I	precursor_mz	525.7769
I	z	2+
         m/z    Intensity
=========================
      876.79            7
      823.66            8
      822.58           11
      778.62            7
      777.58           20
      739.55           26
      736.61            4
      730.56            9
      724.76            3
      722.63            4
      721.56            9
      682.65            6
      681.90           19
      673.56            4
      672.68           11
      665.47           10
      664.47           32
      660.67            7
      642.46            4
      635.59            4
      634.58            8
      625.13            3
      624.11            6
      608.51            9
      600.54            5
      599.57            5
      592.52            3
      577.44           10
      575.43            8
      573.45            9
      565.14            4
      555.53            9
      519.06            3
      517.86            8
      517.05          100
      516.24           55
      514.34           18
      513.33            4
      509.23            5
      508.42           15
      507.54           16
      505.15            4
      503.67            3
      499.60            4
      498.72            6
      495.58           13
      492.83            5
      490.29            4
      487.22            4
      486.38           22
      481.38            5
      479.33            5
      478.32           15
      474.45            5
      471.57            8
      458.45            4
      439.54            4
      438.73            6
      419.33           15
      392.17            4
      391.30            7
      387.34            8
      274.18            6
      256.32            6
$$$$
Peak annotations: 391.30 is y3 +SER; 478.32 is y4 +S; 577.44 is y5 +V; 664.47 is y6 +S; 777.58 is y7 +I; 274.18 is b3 +SSV; 387.34 is b4 +I; 474.45 is b5 +S; 573.45 is b6 +V; 256.32 is b3-H2O; 642.46 is b7-H2O; 517.05 is prec-H2O++; 479.33 is y4 iso1; 665.47 is y6 iso1; 778.62 is y7 iso1
Peptide call: SSVISVSSER, 0.99
PTMs: none
Formula: C42H75N13O18
Calculated monoisotopic mass: 1049.5353 Da
Bond coverage: 5 of 9
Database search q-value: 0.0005

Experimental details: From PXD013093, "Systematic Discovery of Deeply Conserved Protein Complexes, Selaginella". Taxonomy: Selaginella moellendorffii. The sample: run type: fraction series; material: green tissue; extract: native protein extract, size exclusion chromatography; fraction: SEC fraction 23. The peptides come from proteins digested with trypsin. Spectra were acquired on Orbitrap Fusion Lumos. Expect fragment mass errors of up to 0.5 m/z.